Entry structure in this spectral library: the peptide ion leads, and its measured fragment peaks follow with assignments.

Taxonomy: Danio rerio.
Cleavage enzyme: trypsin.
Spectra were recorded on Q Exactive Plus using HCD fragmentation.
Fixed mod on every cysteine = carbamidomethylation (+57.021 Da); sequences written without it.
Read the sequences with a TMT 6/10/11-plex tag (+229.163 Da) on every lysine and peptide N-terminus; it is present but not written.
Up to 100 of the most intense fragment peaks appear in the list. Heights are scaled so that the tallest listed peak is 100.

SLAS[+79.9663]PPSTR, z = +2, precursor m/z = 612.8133
102.056 3
110.072 1
112.087 1 imm. R-NH3
173.150 1
175.118 6 y1
199.072 1
230.169 9 whole tag
276.167 1 y2
310.191 7
311.697 2
317.201 5 b1
320.204 6
324.188 2
334.201 2
350.693 6
355.069 2
357.068 2
364.692 2
376.275 1
400.219 1
402.291 2 a2
429.213 1
430.284 5 b2
460.253 2 y4
497.270 2
501.321 4 b3
513.276 1
517.281 1
534.821 1
537.336 5
537.839 6
539.292 2 y5-H2O
540.275 2 y5-NH3
543.825 1
548.817 1
550.316 2
554.818 7
555.830 3
557.302 46 y5
559.932 2
563.018 1
563.321 4
563.823 100 parent-H3PO4^2
569.339 2
570.343 40 b4-H3PO4
572.827 28
580.332 3
580.665 2
581.265 1
588.355 5
626.322 1 y6-H3PO4
637.377 1
657.337 1
667.395 1 b5-H3PO4
680.892 1
681.394 2
697.360 2 y7-H3PO4
700.383 1
702.385 1
728.373 2
810.441 2 y8-H3PO4
851.478 2 b7-H3PO4
862.446 1
897.472 2
916.535 1
969.514 3
971.522 3
972.518 4
Match probability: 0.99